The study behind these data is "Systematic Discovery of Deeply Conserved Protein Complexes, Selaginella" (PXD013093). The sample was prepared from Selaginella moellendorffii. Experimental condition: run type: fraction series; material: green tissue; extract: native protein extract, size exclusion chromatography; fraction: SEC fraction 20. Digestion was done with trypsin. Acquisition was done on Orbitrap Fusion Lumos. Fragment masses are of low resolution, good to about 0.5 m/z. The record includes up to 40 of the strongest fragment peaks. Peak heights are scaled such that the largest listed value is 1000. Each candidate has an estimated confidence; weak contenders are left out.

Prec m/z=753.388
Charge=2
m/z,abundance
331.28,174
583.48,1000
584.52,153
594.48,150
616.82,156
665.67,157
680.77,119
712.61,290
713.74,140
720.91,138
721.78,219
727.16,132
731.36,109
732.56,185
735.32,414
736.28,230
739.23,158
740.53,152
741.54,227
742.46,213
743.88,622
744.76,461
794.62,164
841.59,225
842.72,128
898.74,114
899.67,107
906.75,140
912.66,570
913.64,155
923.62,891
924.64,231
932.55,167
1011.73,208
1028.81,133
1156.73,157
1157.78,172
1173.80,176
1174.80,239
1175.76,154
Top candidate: FIAYVAEEPPVDR, probability 99%
Monoisotopic mass: 1504.7562 Da; Share of listed intensity explained: 53%; Observed mass: 1504.761 Da; Stretches of unproven order: F1-A3, P9-R13
Explained peaks:
- 583.48: y5
- 584.52: y5 13C
- 594.48: b5
- 665.67: b6
- 712.61: y6
- 713.74: y6 13C
- 794.62: b7
- 841.59: y7
- 842.72: y7 13C
- 912.66: y8
- 913.64: y8 13C
- 923.62: b8
- 924.64: b8 13C
- 1011.73: y9
- 1156.73: y10-H2O
- 1157.78: y10-NH3
- 1174.80: y10
- 1175.76: y10 13C